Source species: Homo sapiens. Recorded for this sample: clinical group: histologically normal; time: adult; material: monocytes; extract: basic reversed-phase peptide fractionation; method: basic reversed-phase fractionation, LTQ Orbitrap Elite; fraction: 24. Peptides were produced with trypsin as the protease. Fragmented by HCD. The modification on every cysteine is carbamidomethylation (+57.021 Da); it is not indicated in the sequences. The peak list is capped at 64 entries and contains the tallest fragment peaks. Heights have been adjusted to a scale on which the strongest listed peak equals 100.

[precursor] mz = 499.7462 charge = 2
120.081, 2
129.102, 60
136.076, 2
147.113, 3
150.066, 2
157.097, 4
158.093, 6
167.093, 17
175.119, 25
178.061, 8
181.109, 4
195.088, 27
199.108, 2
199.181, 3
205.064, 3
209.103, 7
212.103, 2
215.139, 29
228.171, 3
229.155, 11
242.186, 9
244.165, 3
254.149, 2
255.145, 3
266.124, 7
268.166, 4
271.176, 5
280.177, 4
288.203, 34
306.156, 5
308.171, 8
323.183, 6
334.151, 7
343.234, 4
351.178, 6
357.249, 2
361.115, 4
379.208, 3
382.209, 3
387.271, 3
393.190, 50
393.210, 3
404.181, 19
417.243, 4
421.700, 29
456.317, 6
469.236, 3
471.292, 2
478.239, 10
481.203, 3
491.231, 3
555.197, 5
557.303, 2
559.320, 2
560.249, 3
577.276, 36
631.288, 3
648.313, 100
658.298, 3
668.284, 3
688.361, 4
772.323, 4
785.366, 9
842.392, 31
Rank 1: [Carbamyl]-IGHACELR
Confidence: 99%
Mods: carbamylation on the N-terminus
Molecular formula: C40H67N15O13S
Calculated mass: 997.4763 Da
Mass error: +1.5 ppm
Share of listed intensity explained: 71%
Cleavages seen: 7 of 7
Protein's organism: Homo sapiens
Observed mass: 997.478 Da
Labelled peaks:
129.102: a1
157.097: b1
158.093: y1-NH3
167.093: int. GH-CO
175.119: y1
181.109: int. HA-CO
195.088: int. GH
209.103: int. HA
266.124: int. GHA
271.176: y2-NH3
288.203: y2
323.183: a3
351.178: b3
361.115: int. ACE
393.190: y6++
417.243: y3
421.700: y7++
491.231: precursor-NH3++
560.249: y4-NH3
577.276: y4
631.288: y5-NH3
648.313: y5
785.366: y6
842.392: y7